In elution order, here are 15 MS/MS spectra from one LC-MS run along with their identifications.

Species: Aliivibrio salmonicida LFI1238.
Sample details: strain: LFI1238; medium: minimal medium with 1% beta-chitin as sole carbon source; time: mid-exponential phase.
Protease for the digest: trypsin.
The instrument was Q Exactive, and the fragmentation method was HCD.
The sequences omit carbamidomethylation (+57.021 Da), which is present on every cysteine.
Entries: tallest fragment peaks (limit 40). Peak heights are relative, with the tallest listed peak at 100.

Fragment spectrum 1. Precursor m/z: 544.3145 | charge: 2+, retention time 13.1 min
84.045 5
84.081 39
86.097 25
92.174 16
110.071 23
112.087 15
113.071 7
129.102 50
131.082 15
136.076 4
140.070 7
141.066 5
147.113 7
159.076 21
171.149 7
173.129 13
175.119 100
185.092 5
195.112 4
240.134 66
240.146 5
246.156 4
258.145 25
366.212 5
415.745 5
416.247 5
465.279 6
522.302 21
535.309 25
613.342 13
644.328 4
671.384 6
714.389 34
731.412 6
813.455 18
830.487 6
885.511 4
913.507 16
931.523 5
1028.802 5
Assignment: GTVVTGRIER
Probability: 0.99
Close rivals: n/a
Backbone bonds with an ion: 5 of 9 | From protein: Elongation factor Tu (tuf, B6ENS0) | Neutral mass: 1086.614 Da
Assigned peaks: 175.119 is y1, 240.134 is b3-H2O, 714.389 is y6-NH3, 86.097 is L/I immonium, 258.145 is b3, 535.309 is precursor-H2O^2, 159.076 is b2, 813.455 is y7-NH3, 913.507 is b9, 131.082 is a2, 112.087 is R-NH3 immonium, 613.342 is y5-NH3, 830.487 is y7, 671.384 is b7, 465.279 is y8^2, 731.412 is y6, 366.212 is y6^2, 416.247 is y7^2 13C, 415.745 is y7^2, 141.066 is b2-H2O, 84.045 is E-H2O immonium, 885.511 is a9

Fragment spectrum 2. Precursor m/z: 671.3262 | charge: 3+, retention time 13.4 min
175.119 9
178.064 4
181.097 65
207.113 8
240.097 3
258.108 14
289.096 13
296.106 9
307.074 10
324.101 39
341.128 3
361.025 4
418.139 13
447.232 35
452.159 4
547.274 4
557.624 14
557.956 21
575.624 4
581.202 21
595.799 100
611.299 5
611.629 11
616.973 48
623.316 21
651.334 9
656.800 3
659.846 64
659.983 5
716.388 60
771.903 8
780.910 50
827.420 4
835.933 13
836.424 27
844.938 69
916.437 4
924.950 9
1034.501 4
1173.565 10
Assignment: YCQEIKPAENRPYTSR
Probability: 0.99
Close rivals: n/a
Backbone bonds with an ion: 10 of 15 | From protein: Fructose-1,6-bisphosphatase class 1 (fbp, B6EPV3) | Neutral mass: 2010.957 Da
Assigned peaks: 595.799 is y10^2, 844.938 is y14^2, 659.846 is y11^2, 716.388 is y12^2, 780.910 is y13^2, 616.973 is y15^3, 324.101 is b2, 447.232 is y7^2, 836.424 is y14-NH3^2, 623.316 is y5, 581.202 is b4, 258.108 is int. QE, 418.139 is int. CQE, 835.933 is y14-H2O^2, 289.096 is int. CQ, 1173.565 is y10-NH3, 175.119 is y1, 651.334 is y11-NH3^2, 924.950 is y15^2, 296.106 is a2, 771.903 is y13-H2O^2, 916.437 is y15-NH3^2, 452.159 is b3, 547.274 is y9^2, 240.097 is int. QE-H2O

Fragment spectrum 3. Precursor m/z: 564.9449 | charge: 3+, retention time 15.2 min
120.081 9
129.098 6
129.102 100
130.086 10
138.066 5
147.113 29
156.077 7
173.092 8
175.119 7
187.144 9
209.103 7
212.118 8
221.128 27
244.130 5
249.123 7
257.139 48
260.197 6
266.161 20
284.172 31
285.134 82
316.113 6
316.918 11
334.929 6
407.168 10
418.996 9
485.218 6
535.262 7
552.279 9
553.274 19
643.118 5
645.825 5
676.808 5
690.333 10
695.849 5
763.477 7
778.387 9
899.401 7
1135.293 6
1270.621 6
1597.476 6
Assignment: HFTLDKNFHGPDHK
Probability: 0.90
Close rivals: n/a
Backbone bonds with an ion: 6 of 13 | From protein: Sialic acid synthase NeuB (neuB, B6EHB9) | Neutral mass: 1691.813 Da
Assigned peaks: 129.102 is y1-H2O, 285.134 is b2, 257.139 is a2, 284.172 is y2, 147.113 is y1, 221.128 is int. FT-CO, 266.161 is y2-H2O, 553.274 is y5, 407.168 is int. HGPD, 690.333 is y6, 130.086 is y1-NH3, 778.387 is y13^2, 120.081 is F immonium, 535.262 is y5-H2O, 249.123 is int. FT, 244.130 is int. DK, 695.849 is y12-H2O^2

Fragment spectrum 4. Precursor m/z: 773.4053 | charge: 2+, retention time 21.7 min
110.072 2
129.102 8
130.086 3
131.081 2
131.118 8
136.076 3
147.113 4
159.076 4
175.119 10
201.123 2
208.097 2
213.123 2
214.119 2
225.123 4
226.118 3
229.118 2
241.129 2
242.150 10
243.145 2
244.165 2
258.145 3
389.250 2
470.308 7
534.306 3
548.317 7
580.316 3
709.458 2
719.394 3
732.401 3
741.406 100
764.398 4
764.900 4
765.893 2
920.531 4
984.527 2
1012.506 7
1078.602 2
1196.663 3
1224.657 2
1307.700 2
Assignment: SAVEGTPVRDLVM[+15.9949]R
Probability: 0.90
Close rivals: n/a
Backbone bonds with an ion: 6 of 13 | From protein: inorganic diphosphatase (ppaC, B6ES08) | Neutral mass: 1544.796 Da
Assigned peaks: 741.406 is precursor-CH4SO^2, 175.119 is y1, 548.317 is y10-CH4SO^2, 470.308 is y4-CH4SO, 1012.506 is b10, 764.900 is precursor-NH3^2, 159.076 is b2, 764.398 is precursor-H2O^2, 534.306 is y4, 258.145 is b3, 1196.663 is a12, 580.316 is y10^2, 984.527 is y8-NH3, 131.081 is a2, 1224.657 is b12, 1307.700 is b13-CH4SO

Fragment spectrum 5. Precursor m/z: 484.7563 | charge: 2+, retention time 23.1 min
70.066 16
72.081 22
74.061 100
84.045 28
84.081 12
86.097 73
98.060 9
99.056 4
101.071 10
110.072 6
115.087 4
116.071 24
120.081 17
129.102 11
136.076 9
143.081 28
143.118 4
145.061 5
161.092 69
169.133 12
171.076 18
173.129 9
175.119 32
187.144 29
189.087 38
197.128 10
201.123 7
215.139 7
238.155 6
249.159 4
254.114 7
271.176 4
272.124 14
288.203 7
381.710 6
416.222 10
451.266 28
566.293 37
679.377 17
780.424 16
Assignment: TSTLDYIR
Probability: 0.99
Close rivals: n/a
Backbone bonds with an ion: 6 of 7 | From protein: Translation initiation factor IF-2 (infB, B6ENE2) | Neutral mass: 967.498 Da
Assigned peaks: 74.061 is a1, 86.097 is L/I immonium, 161.092 is a2, 189.087 is b2, 566.293 is y4, 175.119 is y1, 187.144 is int. TL-CO, 451.266 is y3, 171.076 is b2-H2O, 679.377 is y5, 780.424 is y6, 272.124 is b3-H2O, 197.128 is int. TL-H2O, 136.076 is Y immonium, 215.139 is int. TL, 288.203 is y2, 381.710 is y6-H2O^2, 271.176 is y2-NH3

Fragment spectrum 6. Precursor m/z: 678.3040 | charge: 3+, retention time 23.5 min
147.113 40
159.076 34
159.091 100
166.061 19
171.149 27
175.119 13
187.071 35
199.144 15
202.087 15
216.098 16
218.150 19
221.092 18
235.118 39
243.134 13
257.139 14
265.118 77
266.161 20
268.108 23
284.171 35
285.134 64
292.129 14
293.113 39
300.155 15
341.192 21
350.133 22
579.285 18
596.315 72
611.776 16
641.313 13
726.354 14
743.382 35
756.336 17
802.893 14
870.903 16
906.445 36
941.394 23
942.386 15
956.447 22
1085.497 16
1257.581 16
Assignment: YEGYAVGAHEGYAGFNEAK
Probability: 0.90
Close rivals: n/a
Backbone bonds with an ion: 7 of 18 | From protein: Major capsid protein (VSAL_I1028, B6EIR9) | Neutral mass: 2031.890 Da
Assigned peaks: 265.118 is a2, 147.113 is y1, 293.113 is b2, 350.133 is b3, 956.447 is y9, 218.150 is y2, 870.903 is y17^2, 611.776 is y11^2, 1085.497 is y10, 292.129 is int. GYA
Probably co-isolated: DALEPHISAETLDYHHGK/3 at m/z 678.33, with 187.071 is b2, 300.155 is b3, 341.192 is y3, 641.313 is y5, 1257.581 is y11

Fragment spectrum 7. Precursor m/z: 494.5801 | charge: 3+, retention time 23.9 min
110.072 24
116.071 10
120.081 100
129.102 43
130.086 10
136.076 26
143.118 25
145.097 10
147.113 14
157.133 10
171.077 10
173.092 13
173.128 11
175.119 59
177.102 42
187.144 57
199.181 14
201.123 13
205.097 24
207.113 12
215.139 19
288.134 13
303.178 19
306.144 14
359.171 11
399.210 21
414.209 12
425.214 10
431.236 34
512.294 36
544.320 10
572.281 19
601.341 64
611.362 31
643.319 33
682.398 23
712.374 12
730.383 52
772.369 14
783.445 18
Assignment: FSTESTVEGLQQR
Probability: 0.99
Close rivals: n/a
Backbone bonds with an ion: 6 of 12 | From protein: Succinyl-diaminopimelate desuccinylase (dapE, B6EJS8) | Neutral mass: 1480.718 Da
Assigned peaks: 120.081 is F immonium, 601.341 is y5, 175.119 is y1, 730.383 is y6, 431.236 is y3, 303.178 is y2, 712.374 is y6-H2O, 207.113 is a2, 414.209 is y3-NH3, 544.320 is y4

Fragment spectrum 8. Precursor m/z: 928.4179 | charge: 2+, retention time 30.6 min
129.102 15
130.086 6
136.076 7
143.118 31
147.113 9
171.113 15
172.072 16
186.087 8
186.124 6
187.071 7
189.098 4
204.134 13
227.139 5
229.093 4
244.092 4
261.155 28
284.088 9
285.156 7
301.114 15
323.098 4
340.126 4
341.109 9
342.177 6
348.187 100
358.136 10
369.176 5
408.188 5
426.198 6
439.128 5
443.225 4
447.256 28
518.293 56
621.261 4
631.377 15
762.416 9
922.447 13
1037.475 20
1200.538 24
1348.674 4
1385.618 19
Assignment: GINGEGQYDCMIAVSGGK
Probability: 0.99
Close rivals: n/a
Backbone bonds with an ion: 15 of 17 | From protein: Putative outer membrane protein (VSAL_I0165, B6EPC2) | Neutral mass: 1854.821 Da
Assigned peaks: 348.187 is y4, 518.293 is y6, 143.118 is a2, 261.155 is y3, 447.256 is y5, 1200.538 is y11, 1037.475 is y10, 1385.618 is y13, 172.072 is int. NG, 171.113 is b2, 301.114 is int. NGE, 631.377 is y7, 129.102 is y1-H2O, 204.134 is y2, 922.447 is y9, 358.136 is int. NGEG, 147.113 is y1, 762.416 is y8, 186.087 is int. GQ, 136.076 is Y immonium, 285.156 is b3, 187.071 is int. GE, 342.177 is b4, 186.124 is y2-H2O, 130.086 is y1-NH3, 439.128 is int. YDC, 244.092 is int. GEG

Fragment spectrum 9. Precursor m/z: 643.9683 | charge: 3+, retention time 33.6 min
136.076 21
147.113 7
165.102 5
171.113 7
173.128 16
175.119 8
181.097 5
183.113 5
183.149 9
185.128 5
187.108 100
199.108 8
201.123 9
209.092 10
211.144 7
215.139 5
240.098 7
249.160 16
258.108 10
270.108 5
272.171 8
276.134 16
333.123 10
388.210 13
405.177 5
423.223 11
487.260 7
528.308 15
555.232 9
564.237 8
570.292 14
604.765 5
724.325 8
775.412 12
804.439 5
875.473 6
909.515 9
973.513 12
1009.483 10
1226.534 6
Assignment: M[+15.9949]GQYTDKADTVIFQEPA
Probability: 0.90
Close rivals: n/a
Backbone bonds with an ion: 4 of 16 | From protein: Aconitate hydratase B (acnB, B6EL27) | Neutral mass: 1928.883 Da
Assigned peaks: 187.108 is y2, 136.076 is Y immonium, 333.123 is b3, 555.232 is b10-H2O^2, 564.237 is b10^2, 1226.534 is b11, 405.177 is int. FQE, 604.765 is b11-H2O^2

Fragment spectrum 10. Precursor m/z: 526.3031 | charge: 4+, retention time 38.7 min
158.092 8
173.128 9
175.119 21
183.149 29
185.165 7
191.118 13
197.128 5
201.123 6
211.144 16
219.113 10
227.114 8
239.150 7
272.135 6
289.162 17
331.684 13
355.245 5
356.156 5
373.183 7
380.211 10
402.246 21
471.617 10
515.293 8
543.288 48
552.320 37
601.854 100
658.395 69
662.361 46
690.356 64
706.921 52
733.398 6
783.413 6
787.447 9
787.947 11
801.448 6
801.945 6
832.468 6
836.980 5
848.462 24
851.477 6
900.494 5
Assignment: SREIGFPLVVRPSYVLGGR
Probability: 0.99
Close rivals: n/a
Backbone bonds with an ion: 11 of 18 | From protein: Carbamoyl phosphate synthase large chain (carB, B6END0) | Neutral mass: 2101.183 Da
Assigned peaks: 601.854 is y11^2, 658.395 is y12^2, 690.356 is b6, 706.921 is y13^2, 543.288 is b5, 662.361 is a6, 552.320 is y10^2, 183.149 is int. PL-CO, 848.462 is y8, 175.119 is y1, 402.246 is y4, 289.162 is y3, 211.144 is int. PL, 471.617 is y13^3, 158.092 is y1-NH3, 515.293 is a5, 227.114 is b2-NH3, 373.183 is b3, 801.945 is b14^2 13C, 272.135 is y3-NH3, 733.398 is y7-H2O, 801.448 is b14^2, 900.494 is b8, 356.156 is b3-NH3, 355.245 is int. VVR

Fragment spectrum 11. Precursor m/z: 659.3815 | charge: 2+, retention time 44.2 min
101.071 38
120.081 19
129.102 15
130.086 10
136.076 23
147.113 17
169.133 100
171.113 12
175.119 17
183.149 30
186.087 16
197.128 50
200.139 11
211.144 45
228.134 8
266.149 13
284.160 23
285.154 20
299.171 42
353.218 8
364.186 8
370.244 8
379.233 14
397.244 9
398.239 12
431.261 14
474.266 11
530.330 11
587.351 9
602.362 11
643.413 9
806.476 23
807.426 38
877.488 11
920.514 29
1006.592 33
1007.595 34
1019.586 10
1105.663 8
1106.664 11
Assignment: IGQVLGYLGLER
Probability: 0.99
Close rivals: n/a
Backbone bonds with an ion: 6 of 11 | From protein: Large ribosomal subunit assembly factor BipA (bipA, B6EGQ8) | Neutral mass: 1316.748 Da
Assigned peaks: 299.171 is b3, 101.071 is Q immonium, 920.514 is y8, 136.076 is Y immonium, 285.154 is int. GQV, 175.119 is y1, 398.239 is b4, 171.113 is b2, 474.266 is y4, 1019.586 is y9, 587.351 is y5, 370.244 is a4
Probably co-isolated: IPVSIYLVNGIK/2 at m/z 658.40, with 147.113 is y1, 211.144 is b2, 397.244 is b4, 431.261 is y4, 530.330 is y5, 643.413 is y6, 806.476 is y7, 1006.592 is y9, 1105.663 is y10

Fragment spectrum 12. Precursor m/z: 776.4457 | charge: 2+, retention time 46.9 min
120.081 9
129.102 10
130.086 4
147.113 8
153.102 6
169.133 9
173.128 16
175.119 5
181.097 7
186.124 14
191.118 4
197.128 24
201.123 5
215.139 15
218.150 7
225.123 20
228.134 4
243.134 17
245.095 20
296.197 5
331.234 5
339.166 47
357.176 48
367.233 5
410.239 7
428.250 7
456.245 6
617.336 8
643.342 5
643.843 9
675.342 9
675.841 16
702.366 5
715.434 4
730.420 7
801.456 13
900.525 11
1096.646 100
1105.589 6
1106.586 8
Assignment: ELNVPVVALSQLNR
Probability: 0.99
Close rivals: n/a
Backbone bonds with an ion: 8 of 13 | From protein: Replicative DNA helicase (dnaB, B6ELK5) | Neutral mass: 1550.877 Da
Assigned peaks: 1096.646 is y10, 357.176 is b3, 339.166 is b3-H2O, 197.128 is int. VP, 225.123 is b2-H2O, 243.134 is b2, 173.128 is int. LS-CO, 215.139 is a2, 801.456 is y7, 900.525 is y8, 169.133 is int. VP-CO, 617.336 is y5, 428.250 is a4, 730.420 is y6, 410.239 is int. NVPV, 456.245 is b4, 201.123 is int. LS, 296.197 is int. VPV, 175.119 is y1, 367.233 is int. PVVA, 228.134 is int. LN

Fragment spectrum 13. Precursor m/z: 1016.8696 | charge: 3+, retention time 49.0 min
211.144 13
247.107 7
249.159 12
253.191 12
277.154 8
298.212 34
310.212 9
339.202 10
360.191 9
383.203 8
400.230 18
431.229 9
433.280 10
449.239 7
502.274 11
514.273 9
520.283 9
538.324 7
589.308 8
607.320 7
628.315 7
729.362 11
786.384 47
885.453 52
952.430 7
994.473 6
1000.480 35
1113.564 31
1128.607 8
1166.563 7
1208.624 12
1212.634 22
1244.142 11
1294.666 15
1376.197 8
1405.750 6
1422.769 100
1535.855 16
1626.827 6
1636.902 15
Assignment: LALYTACGGISPAHTLPIVLDVGTNNPQR
Probability: 0.99
Close rivals: n/a
Backbone bonds with an ion: 17 of 28 | From protein: NAD-dependent malic enzyme (maeA, B6EK11) | Neutral mass: 3047.587 Da
Assigned peaks: 1422.769 is y13, 885.453 is y8, 786.384 is y7, 1000.480 is y9, 298.212 is b3, 1113.564 is y10, 1212.634 is y11, 400.230 is y3, 1535.855 is y14, 1294.666 is y25^2, 1636.902 is y15, 211.144 is int. LP, 1208.624 is y23^2, 249.159 is int. LY-CO, 729.362 is y6, 1244.142 is y24^2, 514.273 is y4, 310.212 is int. PIV, 1128.607 is y22^2, 1376.197 is y26^2, 383.203 is y3-NH3, 277.154 is int. LY, 628.315 is y5, 538.324 is int. PIVLD, 449.239 is int. ALYT, 1626.827 is b16, 1405.750 is y13-NH3

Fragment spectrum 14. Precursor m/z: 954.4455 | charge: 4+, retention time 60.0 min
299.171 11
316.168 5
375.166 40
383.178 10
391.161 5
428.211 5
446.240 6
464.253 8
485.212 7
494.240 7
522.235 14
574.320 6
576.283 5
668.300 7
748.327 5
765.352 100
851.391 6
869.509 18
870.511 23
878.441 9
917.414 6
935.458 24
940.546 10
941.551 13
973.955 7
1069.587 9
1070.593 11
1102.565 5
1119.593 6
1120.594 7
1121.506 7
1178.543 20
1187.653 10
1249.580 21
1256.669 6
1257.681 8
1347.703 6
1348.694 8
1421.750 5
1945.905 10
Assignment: MLATGVDM[+15.9949]FLDIHGDEAIPYNFVAGGEGIPSYNER
Probability: 0.85
Close rivals: n/a
Backbone bonds with an ion: 8 of 34 | From protein: Zinc carboxypeptidase (VSAL_II0079, B6EQ65) | Neutral mass: 3813.753 Da
Assigned peaks: 765.352 is y6, 375.166 is int. PYN, 935.458 is y8, 1249.580 is y12, 1178.543 is y11, 522.235 is int. PYNF, 1945.905 is b18, 383.178 is y6^2, 878.441 is y7, 668.300 is y5, 748.327 is y6-NH3, 316.168 is b3

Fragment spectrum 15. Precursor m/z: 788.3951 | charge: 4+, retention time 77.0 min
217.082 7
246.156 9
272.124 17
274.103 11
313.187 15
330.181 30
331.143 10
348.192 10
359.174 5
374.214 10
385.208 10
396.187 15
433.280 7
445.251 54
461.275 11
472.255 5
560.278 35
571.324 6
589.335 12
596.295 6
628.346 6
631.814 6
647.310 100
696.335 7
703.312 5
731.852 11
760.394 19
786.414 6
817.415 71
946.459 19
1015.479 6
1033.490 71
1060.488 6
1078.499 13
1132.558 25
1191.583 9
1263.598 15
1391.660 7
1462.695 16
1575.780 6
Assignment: VTFLGAGSAGCGIAEAIIAQMVSEGISDAQAR
Probability: 0.99
Close rivals: n/a
Backbone bonds with an ion: 21 of 31 | From protein: NAD-dependent malic enzyme (maeA, B6EK11) | Neutral mass: 3149.551 Da
Assigned peaks: 647.310 is y6, 1033.490 is y10, 817.415 is y8, 445.251 is y4, 560.278 is y5, 330.181 is b3-H2O, 1132.558 is y11, 946.459 is y9, 760.394 is y7, 272.124 is int. AEA, 1462.695 is b16, 313.187 is int. IAQ, 1263.598 is y12, 1078.499 is b12, 589.335 is b6, 274.103 is int. SEG, 461.275 is b4, 731.852 is y14^2, 348.192 is b3, 331.143 is int. CGI, 385.208 is int. IAEA, 374.214 is y3, 246.156 is y2, 1191.583 is b13, 433.280 is a4, 696.335 is y13^2, 1391.660 is b15, 217.082 is int. SE, 1060.488 is b12-H2O, 786.414 is b9-H2O, 1015.479 is y10-H2O, 571.324 is b6-H2O, 1575.780 is b17, 628.346 is b7-H2O, 359.174 is int. QMV